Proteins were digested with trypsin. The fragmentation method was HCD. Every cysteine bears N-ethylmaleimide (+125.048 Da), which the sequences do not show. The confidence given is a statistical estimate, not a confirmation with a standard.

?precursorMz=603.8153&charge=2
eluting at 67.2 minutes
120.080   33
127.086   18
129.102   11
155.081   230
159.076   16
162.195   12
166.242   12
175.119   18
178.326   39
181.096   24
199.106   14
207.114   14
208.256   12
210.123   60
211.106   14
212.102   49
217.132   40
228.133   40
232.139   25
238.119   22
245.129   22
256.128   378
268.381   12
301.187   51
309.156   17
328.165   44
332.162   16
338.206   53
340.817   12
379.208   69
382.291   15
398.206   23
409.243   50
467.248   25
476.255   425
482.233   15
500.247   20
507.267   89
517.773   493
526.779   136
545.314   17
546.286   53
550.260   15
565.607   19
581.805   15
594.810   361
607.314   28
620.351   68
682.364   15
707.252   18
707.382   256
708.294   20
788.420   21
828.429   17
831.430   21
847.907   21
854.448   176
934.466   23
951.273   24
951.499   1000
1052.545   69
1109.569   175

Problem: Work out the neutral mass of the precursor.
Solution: It is 1205.616 Da, since (m/z − 1.00728) × 2 gives that value.

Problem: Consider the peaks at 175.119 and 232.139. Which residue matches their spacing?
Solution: The match is glycine (G): gap 57.020, residue mass 57.021.

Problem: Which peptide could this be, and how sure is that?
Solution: PGTPFSLQFGR
Certainty: firm, 99%
Competing matches: nothing close

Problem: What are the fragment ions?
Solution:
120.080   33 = Imm-F
127.086   18 = a(2)
129.102   11 = n/a
155.081   230 = b(2)
159.076   16 = int GT
162.195   12 = n/a
166.242   12 = n/a
175.119   18 = y(1)
178.326   39 = n/a
181.096   24 = int TP-H2O
199.106   14 = int TP
207.114   14 = n/a
208.256   12 = n/a
210.123   60 = n/a
211.106   14 = n/a
212.102   49 = n/a
217.132   40 = int PF-CO
228.133   40 = a(3)
232.139   25 = y(2)
238.119   22 = b(3)-H2O
245.129   22 = int PF
256.128   378 = b(3)
268.381   12 = n/a
301.187   51 = n/a
309.156   17 = n/a
328.165   44 = n/a
332.162   16 = int PFS
338.206   53 = n/a
340.817   12 = n/a
379.208   69 = y(3)
382.291   15 = n/a
398.206   23 = n/a
409.243   50 = n/a
467.248   25 = y(8)-H2O++
476.255   425 = y(8)++
482.233   15 = b(5)-H2O
500.247   20 = b(5)
507.267   89 = y(4)
517.773   493 = y(9)-H2O++
526.779   136 = y(9)++
545.314   17 = n/a
546.286   53 = y(10)-H2O++
550.260   15 = n/a
565.607   19 = n/a
581.805   15 = n/a
594.810   361 = parent-H2O++
607.314   28 = n/a
620.351   68 = y(5)
682.364   15 = n/a
707.252   18 = n/a
707.382   256 = y(6)
708.294   20 = n/a
788.420   21 = n/a
828.429   17 = b(8)
831.430   21 = n/a
847.907   21 = n/a
854.448   176 = y(7)
934.466   23 = y(8)-NH3
951.273   24 = n/a
951.499   1000 = y(8)
1052.545   69 = y(9)
1109.569   175 = y(10)